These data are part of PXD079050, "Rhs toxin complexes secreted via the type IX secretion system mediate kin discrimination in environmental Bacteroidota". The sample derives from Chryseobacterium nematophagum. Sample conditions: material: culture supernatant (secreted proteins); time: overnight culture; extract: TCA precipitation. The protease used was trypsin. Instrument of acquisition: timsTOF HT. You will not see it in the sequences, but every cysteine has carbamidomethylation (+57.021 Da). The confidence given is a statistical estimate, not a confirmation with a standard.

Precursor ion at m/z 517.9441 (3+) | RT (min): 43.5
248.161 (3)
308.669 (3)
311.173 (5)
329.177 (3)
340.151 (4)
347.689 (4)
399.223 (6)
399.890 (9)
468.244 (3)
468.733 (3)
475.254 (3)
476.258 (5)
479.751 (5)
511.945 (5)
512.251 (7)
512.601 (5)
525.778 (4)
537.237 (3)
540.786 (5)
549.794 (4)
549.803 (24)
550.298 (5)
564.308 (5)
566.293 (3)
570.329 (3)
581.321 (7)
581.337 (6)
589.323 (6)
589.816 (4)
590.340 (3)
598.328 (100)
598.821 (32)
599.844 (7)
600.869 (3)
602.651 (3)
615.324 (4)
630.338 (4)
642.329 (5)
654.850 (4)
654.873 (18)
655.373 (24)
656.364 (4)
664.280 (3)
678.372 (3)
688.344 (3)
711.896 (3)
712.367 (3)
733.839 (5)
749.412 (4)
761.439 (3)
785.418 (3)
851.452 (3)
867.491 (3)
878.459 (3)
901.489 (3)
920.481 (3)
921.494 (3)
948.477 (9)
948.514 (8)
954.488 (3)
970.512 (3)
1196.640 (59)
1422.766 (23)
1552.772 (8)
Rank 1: ENLPFRVDLGYTK
Match confidence: high, 99%
Next best: -
Mods: none
Molecular formula: C71H110N18O21
Calculated mass: 1550.8093 Da
Error: +0.8 ppm
Share of listed intensity explained: 48%
Observed mass: 1550.810 Da
Order taken from the database: R6-D8, G10-Y11, T12-K13
Assignments: {"248.161": "y2", "329.177": "a3", "340.151": "b3-17", "399.223": "y10^3", "468.244": "y4", "476.258": "y8^2", "511.945": "precursor-18^3", "540.786": "y9-18^2", "549.803": "y9^2", "564.308": "y5-17", "581.337": "y5", "589.323": "y10-18^2", "589.816": "y10-17^2", "598.328": "y10^2", "615.324": "PFRVD internal", "654.873": "y11^2", "655.373": "y11^2+i", "711.896": "y12^2", "1422.766": "y12"}